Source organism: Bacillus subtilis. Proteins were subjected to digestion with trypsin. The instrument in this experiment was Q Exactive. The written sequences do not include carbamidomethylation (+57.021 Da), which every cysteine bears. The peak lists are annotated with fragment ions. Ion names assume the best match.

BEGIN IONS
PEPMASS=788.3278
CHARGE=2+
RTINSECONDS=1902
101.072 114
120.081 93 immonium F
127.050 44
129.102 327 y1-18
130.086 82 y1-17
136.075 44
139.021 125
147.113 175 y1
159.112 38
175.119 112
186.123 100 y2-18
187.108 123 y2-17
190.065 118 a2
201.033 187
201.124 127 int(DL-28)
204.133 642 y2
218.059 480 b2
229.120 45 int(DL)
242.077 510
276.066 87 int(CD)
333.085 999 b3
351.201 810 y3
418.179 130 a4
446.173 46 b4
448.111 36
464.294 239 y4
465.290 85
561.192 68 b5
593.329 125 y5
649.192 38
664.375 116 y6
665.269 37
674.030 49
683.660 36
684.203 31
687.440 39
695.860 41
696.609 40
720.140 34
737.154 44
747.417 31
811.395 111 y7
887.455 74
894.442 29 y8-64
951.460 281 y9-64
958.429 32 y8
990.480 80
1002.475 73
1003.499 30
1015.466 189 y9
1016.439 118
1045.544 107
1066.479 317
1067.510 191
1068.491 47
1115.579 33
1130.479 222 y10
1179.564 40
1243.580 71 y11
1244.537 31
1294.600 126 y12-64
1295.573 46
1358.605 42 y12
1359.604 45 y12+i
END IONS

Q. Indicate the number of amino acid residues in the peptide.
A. 14 amino acid residues.

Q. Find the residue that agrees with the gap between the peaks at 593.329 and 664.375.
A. Difference 71.046, in line with alanine (A) (residue mass 71.037).

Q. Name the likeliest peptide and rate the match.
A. {"GCDLDGM[+15.9949]M[+15.9949]AEIFGK": 0.99}